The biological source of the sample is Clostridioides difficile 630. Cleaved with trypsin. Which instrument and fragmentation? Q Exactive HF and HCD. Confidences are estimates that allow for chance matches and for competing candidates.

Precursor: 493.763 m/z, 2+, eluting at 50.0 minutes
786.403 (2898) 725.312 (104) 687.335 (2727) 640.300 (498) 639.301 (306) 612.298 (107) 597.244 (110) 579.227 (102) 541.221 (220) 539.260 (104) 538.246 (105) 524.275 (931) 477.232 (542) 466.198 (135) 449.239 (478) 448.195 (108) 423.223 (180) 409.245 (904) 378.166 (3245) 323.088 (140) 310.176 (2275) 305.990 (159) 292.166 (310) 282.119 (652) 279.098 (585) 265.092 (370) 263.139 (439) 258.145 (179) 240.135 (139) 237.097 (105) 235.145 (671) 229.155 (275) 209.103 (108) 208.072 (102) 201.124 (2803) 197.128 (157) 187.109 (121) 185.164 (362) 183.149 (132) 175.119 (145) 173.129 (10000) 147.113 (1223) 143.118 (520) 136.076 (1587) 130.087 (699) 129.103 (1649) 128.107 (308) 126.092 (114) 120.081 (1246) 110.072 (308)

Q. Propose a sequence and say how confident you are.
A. {"SLVYDVYK": 0.99}

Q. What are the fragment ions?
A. {"y_1-H2O": 129.103, "y_1-NH3": 130.087, "immonium Y": 136.076, "y_1": 147.113, "a_2": 173.129, "b_2": 201.124, "internal VY-CO": 235.145, "internal VY": 263.139, "internal YD": 279.098, "y_2-H2O": 292.166, "y_2": 310.176, "internal VYD": 378.166, "y_3": 409.245, "internal VYDV": 477.232, "y_4": 524.275, "y_5": 687.335, "y_6": 786.403}

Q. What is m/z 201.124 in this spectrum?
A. Peak at m/z 201.124, assigned b_2: the first 2 residues (SL), charge 1+.